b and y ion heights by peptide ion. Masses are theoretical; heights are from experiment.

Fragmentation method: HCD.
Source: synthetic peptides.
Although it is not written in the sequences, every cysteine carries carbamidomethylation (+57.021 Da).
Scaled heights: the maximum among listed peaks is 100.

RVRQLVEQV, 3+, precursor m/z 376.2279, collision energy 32
118.086 21 y1
206.643 5 b3++
246.145 1 y2
270.672 37 b4++
327.214 79 b5++
376.748 63 b6++
412.278 6 b3
441.269 100 b7++
505.299 24 b8++
540.336 1 b4
653.421 7 b5
752.489 3 b6
881.532 4 b7

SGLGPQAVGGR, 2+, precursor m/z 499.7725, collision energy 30
145.061 6 b2
175.119 12 y1
232.140 5 y2
258.145 24 b3
289.162 48 y3
294.167 2 y6++
315.166 22 b4
342.693 100 y7++
371.204 74 y8++
388.230 35 y4
412.219 3 b5
427.746 30 y9++
456.257 6 y10++
459.267 47 y5
540.278 3 b6
587.326 17 y6
611.315 8 b7
684.379 73 y7
710.383 3 b8
741.400 92 y8
854.484 3 y9

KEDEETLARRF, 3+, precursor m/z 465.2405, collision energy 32
166.086 1 y1
258.145 1 b2
275.166 1 y4++
322.187 2 y2
331.708 1 y5++
373.172 1 b3
382.232 7 y6++
446.754 6 y7++
511.275 25 y8++
536.767 1 b9++
549.326 1 y4
568.788 44 y9++
631.257 1 b5
633.310 100 y10++
662.410 1 y5
732.305 1 b6

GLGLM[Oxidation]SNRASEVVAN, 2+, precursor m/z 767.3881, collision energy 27
133.061 27 y1
171.113 10 b2
204.098 41 y2
228.134 7 b3
303.166 14 y3
341.218 3 b4
402.235 4 y4
458.737 2 b9++
488.254 5 b5
502.253 3 b10++
566.774 73 b11++
616.309 100 b12++
665.843 28 b13++
701.361 15 b14++
845.430 6 b8
916.467 7 b9
1003.499 5 b10
1046.522 6 y10
1132.542 24 b11
1193.558 4 y11
1231.610 45 b12
1330.678 29 b13
1401.715 5 b14

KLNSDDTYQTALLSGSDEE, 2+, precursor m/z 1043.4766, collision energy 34
148.060 74 y1
242.186 19 b2
277.103 45 y2
356.229 33 b3
392.130 39 y3
443.261 12 b4
479.162 20 y4
536.183 21 y5
558.288 56 b5
583.770 49 b10++
623.216 51 y6
673.315 65 b6
736.300 15 y7
774.363 68 b7
920.421 27 y9
937.426 100 b8

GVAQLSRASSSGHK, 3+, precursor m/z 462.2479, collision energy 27
147.113 4 y1
157.097 16 b2
228.134 3 b3
284.172 1 y2
356.193 1 b4
415.217 1 y8++
428.225 1 y4
458.733 13 y9++
515.275 30 y10++
551.286 2 b12++
556.309 1 b6
579.305 24 y11++
602.289 2 y6
614.823 100 y12++
619.815 1 b13++
664.357 2 y13++
673.326 1 y7
916.460 1 y9

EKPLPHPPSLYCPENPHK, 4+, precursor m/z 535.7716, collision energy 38
147.113 12 y1
258.145 4 b2
284.172 33 y2
355.198 2 b3
361.185 16 y6++
381.224 61 y3
441.200 4 y7++
468.282 2 b4
492.269 5 b9++
495.267 13 y4
548.811 6 b10++
624.310 15 y5
630.343 6 b11++
671.316 4 y11++
702.393 4 b6
719.843 19 y12++
721.363 100 y6
881.393 15 y7
1044.457 8 y8
1096.615 5 b10
1341.626 1 y11
1438.678 2 y12

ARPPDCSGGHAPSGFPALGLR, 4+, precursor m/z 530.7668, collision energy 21
175.119 1 y1
228.146 1 b2
229.658 1 y4++
288.203 1 y2
313.703 98 y6++
345.224 18 y3
387.237 1 y7++
449.867 1 b14+++
458.309 21 y4
498.890 2 b15+++
529.346 19 y5
537.278 2 b5
553.743 5 b11++
554.920 3 b17+++
592.614 1 b18+++
599.290 1 y18+++
602.270 1 b12++
626.398 40 y6
645.786 2 b13++
649.316 1 b20+++
668.860 1 y14++
674.297 67 b14++
712.376 2 y15++
747.831 100 b15++
792.391 1 y16++
831.876 13 b17++
1106.480 3 b11